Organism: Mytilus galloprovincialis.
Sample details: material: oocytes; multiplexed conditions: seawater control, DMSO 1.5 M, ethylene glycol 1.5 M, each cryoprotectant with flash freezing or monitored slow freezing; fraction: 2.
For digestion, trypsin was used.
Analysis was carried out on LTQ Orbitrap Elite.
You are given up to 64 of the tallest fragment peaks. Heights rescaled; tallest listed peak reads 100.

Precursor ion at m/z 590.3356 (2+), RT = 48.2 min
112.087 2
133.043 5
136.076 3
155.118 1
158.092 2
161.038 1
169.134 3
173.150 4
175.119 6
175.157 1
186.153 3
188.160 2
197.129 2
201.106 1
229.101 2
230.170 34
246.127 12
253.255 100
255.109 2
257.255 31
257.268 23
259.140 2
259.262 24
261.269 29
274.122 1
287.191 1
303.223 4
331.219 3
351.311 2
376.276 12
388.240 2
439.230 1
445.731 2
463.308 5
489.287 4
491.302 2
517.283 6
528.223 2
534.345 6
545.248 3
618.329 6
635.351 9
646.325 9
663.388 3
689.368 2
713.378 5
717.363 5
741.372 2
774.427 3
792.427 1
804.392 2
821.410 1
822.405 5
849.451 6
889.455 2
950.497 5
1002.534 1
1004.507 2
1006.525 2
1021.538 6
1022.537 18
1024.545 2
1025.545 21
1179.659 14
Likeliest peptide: [TMT6plex]-TGEEASK[TMT6plex] (0.90)
Mods: a TMT 6/10/11-plex tag on the N-terminus and a TMT 6/10/11-plex tag on K7
Monoisotopic mass: 1178.6549 Da
Source protein: Eukaryotic translation initiation factor 3 subunit C (MGAL_10B020145, A0A8B6D4L3)
Position in protein: 244-250
Protein's organism: Mytilus galloprovincialis
Precursor neutral mass: 1178.657 Da
Order taken from the database: none
Peak assignments: y1 +K[TMT6plex] = 376.28; y2 +S = 463.31; y3 +A = 534.35; y4 +E = 663.39; y5 +E = 792.43; y6 +G = 849.45; b1 +[TMT6plex]-T = 331.22; b2 +G = 388.24; b3 +E = 517.28; b4 +E = 646.33; b5 +A = 717.36; b6 +S = 804.39; y5-18 = 774.43; a1 = 303.22; a3 = 489.29; a4 = 618.33; a5 = 689.37; precursor = 1179.66; cleaved tag = 230.17